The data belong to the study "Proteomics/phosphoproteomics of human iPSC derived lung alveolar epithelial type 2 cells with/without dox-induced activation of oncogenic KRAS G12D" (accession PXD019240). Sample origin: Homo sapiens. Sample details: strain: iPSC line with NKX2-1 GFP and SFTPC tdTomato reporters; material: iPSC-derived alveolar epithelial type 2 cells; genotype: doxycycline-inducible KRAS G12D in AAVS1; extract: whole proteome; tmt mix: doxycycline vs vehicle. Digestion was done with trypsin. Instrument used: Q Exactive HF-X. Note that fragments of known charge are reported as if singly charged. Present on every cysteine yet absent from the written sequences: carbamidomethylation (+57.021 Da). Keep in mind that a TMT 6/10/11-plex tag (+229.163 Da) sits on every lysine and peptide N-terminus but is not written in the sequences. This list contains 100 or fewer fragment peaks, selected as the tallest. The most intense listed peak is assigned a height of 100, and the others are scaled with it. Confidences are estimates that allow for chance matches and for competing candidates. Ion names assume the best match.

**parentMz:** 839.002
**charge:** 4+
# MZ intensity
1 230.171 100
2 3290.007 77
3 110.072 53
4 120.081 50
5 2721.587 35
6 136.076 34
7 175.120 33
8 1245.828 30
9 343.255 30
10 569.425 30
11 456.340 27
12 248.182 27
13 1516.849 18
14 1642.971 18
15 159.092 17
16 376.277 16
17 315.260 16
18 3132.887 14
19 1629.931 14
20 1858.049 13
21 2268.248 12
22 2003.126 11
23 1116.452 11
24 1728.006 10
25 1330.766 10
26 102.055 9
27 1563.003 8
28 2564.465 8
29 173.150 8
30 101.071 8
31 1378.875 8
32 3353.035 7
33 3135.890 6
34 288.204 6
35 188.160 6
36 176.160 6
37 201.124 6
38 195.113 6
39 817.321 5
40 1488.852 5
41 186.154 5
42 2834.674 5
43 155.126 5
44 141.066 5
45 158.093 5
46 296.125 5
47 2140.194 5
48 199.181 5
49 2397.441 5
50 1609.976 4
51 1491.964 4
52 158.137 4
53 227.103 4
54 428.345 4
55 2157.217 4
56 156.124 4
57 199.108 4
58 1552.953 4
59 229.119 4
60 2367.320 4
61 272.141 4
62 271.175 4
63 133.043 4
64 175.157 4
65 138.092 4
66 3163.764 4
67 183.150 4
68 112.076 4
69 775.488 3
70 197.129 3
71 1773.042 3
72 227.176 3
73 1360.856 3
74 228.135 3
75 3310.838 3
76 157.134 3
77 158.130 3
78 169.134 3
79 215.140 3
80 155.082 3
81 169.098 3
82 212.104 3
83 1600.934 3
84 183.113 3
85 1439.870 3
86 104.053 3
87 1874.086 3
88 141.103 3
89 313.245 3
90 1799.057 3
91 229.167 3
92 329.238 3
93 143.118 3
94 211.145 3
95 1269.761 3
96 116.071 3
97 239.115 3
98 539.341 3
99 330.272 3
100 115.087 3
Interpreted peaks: immonium E (102.055) | immonium M (104.053) | immonium F (120.081) | y1-NH3 (158.093) | y1 (175.120) | cleaved tag (230.171) | y2-NH3 (271.175) | y2 (288.204) | a1 (315.260) | b1 (343.255) | a2 (428.345) | b2 (456.340) | b3 (569.425) | y6 (775.488) | y8 (1245.828) | y9 (1360.856) | b8 (1378.875) | b9 (1491.964) | b10 (1563.003) | y17-CH4SO (2397.441)
Candidates, best first: {"IILPPEKELAM(ox)PGEDLKFNLILR": 0.98}
Mods: oxidation on M11
Elemental formula: C147[13C]12H265N32[15N]3O40S
Backbone bonds with an ion: 11 of 22
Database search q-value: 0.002
Source protein: Elongation factor Tu, mitochondrial (TUFM, P49411)
Location: 392-414
Species: Homo sapiens
Neutral mass: 3351.979 Da
Residues the ladder does not order: P4-E8, M11-E14, L16-K17, F18-I21